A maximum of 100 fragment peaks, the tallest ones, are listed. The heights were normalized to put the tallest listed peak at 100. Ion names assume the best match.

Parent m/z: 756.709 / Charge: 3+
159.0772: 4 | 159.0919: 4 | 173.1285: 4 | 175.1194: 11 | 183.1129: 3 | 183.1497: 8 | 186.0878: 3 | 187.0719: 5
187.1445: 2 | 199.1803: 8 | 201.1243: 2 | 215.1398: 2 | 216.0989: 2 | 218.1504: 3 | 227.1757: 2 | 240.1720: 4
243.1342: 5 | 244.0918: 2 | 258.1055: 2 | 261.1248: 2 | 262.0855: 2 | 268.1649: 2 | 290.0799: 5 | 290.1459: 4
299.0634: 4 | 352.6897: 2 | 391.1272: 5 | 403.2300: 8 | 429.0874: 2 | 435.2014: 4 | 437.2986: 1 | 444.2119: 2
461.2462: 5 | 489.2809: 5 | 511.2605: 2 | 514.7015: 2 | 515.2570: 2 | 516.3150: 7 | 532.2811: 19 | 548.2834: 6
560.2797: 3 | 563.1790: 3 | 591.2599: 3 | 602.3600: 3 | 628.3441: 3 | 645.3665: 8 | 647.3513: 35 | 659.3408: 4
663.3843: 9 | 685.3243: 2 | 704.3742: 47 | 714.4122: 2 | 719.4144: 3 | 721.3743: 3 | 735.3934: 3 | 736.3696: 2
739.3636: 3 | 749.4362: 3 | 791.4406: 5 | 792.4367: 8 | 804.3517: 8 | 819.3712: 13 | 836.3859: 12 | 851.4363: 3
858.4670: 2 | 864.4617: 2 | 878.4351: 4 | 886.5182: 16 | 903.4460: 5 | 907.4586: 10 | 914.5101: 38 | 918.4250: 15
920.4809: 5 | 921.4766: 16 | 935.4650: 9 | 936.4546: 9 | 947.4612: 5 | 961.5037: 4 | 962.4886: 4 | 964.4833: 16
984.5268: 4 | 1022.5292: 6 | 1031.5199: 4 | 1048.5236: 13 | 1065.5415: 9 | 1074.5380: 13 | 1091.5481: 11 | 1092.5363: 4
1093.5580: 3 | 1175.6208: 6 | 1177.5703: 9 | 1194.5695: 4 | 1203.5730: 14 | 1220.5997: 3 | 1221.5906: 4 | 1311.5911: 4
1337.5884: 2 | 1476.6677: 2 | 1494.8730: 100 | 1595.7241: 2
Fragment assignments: y1 +R = 175.12 | y2 +D = 290.15 | y3 +K[+43.0058] = 461.25 | y4 +A = 532.28 | y5 +L = 645.37 | y6 +F = 792.44 | y7 +D = 907.46 | y8 +G = 964.48 | y9 +T = 1065.54 | y10 +E = 1194.57 | b3 +RYD = 435.20 | b4 +L = 548.28 | b5 +V = 647.35 | b6 +G = 704.37 | b6++ = 352.69 | b8 +PI = 914.51 | b9 +C[+57.0215] = 1074.54 | b10 +E = 1203.57 | b13 +TGD = 1476.67 | y4-NH3 = 515.26 | y5-NH3 = 628.34 | y8-NH3 = 947.46 | y11-NH3 = 1337.59 | a8 = 886.52 | TG internal = 159.08 | C[+57.0215]E-CO internal = 262.09 | GPI internal = 268.16 | C[+57.0215]E internal = 290.08 | C[+57.0215]ET internal = 391.13
Likeliest peptide: RYDLVGPIC[+57.0215]ETGDFLAK[+43.0058]DR [very likely]
Monoisotopic mass: 2267.1005 Da | Matched intensity: 41% | Cleavages seen: 15 of 18 | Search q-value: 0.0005 | Source protein: Diaminopimelate decarboxylase (lysA, P19572) | Organism: Pseudomonas aeruginosa | Neutral mass: 2267.105 Da

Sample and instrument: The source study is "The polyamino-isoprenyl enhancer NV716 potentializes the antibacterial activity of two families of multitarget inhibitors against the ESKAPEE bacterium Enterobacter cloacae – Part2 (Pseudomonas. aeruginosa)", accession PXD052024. Sample source (organism): Pseudomonas aeruginosa BWHPSA046. Recorded for this sample: strain: PAO1; material: total cell lysate; extract: streptavidin enrichment of desthiobiotin-clicked proteins. Protease for the digest: trypsin. Measured on Q Exactive Plus. Fragments with a clear isotope pattern were recalculated as singly charged ions.